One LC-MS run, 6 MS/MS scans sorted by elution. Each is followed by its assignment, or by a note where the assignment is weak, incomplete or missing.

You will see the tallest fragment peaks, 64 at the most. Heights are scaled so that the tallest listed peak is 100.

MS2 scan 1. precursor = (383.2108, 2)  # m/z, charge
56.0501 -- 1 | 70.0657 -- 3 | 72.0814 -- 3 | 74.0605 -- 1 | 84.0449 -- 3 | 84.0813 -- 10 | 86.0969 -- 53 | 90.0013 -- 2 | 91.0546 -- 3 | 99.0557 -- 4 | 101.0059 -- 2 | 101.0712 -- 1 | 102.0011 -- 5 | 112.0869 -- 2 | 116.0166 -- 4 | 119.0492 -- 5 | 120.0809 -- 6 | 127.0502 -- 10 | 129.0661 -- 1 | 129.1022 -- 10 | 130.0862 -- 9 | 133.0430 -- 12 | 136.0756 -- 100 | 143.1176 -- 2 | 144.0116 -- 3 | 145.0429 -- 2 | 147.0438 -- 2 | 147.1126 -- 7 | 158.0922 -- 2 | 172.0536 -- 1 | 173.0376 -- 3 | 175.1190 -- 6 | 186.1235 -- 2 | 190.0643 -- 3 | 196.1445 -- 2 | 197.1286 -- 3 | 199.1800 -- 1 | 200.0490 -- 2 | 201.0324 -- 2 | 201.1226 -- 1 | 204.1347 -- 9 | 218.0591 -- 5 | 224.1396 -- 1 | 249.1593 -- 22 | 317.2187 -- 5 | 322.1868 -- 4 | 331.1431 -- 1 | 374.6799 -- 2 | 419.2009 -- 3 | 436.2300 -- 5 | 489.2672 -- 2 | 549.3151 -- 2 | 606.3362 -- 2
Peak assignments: 84.0813 is imm. K-17; 86.0969 is imm. L/I; 129.1022 is y1-18; 130.0862 is y1-17; 136.0756 is imm. Y; 147.1126 is y1; 186.1235 is y2-18; 204.1347 is y2; 249.1593 is a2; 317.2187 is y3; 489.2672 is y5
Proposed sequence: YLGDIGK
Certainty: 45%
Other contenders: none of these (55%)
Neutral mass: 764.407 Da

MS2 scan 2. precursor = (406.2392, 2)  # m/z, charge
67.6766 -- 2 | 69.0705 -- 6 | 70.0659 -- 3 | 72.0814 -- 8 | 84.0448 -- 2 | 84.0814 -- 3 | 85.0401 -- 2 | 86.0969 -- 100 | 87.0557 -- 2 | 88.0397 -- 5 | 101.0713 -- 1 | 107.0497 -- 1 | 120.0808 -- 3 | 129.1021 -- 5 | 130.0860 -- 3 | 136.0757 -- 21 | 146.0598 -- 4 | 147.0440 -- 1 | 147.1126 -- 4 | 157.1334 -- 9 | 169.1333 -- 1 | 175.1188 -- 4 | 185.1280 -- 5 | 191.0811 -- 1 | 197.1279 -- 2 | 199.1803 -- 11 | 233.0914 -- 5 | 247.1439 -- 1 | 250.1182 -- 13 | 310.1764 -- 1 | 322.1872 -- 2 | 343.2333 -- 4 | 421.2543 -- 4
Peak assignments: none made
Proposed sequence: unassigned
Neutral mass: 810.464 Da

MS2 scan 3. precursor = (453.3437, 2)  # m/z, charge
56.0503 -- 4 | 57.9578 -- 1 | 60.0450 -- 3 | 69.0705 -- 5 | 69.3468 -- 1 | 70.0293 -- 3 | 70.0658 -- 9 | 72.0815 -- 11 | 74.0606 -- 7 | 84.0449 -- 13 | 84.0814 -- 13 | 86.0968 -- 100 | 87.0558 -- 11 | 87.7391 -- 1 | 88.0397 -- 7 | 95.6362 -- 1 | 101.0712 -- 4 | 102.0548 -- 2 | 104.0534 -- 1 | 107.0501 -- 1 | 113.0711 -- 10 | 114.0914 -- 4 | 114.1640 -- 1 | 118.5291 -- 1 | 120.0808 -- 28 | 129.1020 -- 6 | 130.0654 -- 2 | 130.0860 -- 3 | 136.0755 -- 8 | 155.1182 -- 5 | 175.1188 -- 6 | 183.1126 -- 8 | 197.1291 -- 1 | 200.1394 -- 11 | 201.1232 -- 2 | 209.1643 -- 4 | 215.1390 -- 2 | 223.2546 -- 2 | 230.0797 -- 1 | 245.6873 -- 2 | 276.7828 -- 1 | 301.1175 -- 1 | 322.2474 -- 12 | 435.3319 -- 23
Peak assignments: none made
Proposed sequence: none found
Neutral mass: 904.673 Da

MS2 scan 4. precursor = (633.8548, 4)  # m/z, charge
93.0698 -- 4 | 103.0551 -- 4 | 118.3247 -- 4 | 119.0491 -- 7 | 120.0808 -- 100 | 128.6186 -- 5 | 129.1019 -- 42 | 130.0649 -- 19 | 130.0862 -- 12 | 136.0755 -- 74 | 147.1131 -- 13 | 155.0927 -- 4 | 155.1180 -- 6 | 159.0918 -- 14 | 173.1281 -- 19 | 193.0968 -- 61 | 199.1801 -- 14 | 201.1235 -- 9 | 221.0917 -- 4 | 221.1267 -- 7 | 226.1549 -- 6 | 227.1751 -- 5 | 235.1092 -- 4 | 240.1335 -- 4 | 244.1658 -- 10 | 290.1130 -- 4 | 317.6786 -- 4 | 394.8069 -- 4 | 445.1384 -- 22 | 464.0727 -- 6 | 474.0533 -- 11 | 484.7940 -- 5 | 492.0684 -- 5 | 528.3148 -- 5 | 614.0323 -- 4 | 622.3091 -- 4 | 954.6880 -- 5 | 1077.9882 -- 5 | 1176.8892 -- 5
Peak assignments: none made
Proposed sequence: none found
Neutral mass: 2531.390 Da

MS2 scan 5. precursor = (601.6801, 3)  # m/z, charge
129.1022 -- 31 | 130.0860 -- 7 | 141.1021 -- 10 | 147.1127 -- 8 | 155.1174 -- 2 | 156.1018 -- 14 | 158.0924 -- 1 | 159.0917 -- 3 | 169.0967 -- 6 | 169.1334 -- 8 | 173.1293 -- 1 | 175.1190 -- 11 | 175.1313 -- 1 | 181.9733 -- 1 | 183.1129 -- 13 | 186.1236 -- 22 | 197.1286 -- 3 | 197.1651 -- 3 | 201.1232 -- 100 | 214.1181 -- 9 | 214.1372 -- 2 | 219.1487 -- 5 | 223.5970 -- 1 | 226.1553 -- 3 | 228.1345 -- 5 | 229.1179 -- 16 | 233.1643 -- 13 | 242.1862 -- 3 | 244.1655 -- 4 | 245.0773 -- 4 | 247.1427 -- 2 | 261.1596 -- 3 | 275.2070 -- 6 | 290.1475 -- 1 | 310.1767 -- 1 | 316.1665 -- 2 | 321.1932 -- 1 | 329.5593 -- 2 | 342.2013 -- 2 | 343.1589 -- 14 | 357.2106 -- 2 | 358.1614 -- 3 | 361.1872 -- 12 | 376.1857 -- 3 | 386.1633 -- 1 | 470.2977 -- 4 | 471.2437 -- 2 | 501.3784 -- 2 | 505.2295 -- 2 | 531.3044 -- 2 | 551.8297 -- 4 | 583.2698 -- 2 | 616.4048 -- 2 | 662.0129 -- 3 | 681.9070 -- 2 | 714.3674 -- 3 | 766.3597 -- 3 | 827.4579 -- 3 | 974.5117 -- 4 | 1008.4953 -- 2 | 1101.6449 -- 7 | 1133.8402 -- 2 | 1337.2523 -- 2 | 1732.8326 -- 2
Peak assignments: 129.1022 is y1-18; 130.0860 is y1-17; 147.1127 is y1; 201.1232 is a2; 229.1179 is b2; 275.2070 is y2; 342.2013 is internal DLI; 343.1589 is b3; 357.2106 is internal LKD; 358.1614 is internal IDE; 361.1872 is internal NVF; 376.1857 is internal FID; 470.2977 is internal LKDL; 471.2437 is internal IDEL; 501.3784 is y4; 505.2295 is internal FIDE; 616.4048 is y5; 1101.6449 is y9
Proposed sequence: DINVFIDELKDLIKK
Certainty: 95%
Other contenders: n/a
PTMs: none
Protein: Transcriptional repressor NrdR (nrdR, A0A0B6A8A3)
Residues: 136-150
Taxon: Priestia megaterium
Neutral mass: 1802.018 Da

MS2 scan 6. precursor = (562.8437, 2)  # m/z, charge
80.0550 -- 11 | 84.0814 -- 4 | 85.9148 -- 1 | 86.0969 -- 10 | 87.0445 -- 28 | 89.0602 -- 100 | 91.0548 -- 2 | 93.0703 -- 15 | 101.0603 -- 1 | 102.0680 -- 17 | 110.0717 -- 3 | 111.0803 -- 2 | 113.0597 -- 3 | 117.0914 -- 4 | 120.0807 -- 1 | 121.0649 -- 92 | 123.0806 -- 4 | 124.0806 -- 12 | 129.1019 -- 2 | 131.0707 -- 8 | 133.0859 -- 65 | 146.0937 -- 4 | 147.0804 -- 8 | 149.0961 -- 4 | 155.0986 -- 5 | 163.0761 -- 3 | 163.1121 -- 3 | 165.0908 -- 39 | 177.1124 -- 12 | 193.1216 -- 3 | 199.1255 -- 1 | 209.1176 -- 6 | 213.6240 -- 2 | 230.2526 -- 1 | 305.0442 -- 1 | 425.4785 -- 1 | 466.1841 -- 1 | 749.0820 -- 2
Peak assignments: none made
Proposed sequence: no peptide assigned
Neutral mass: 1123.673 Da

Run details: Taxon: Priestia megaterium NBRC 15308 = ATCC 14581. The peptides result from digestion with trypsin. The spectra were recorded on Q Exactive.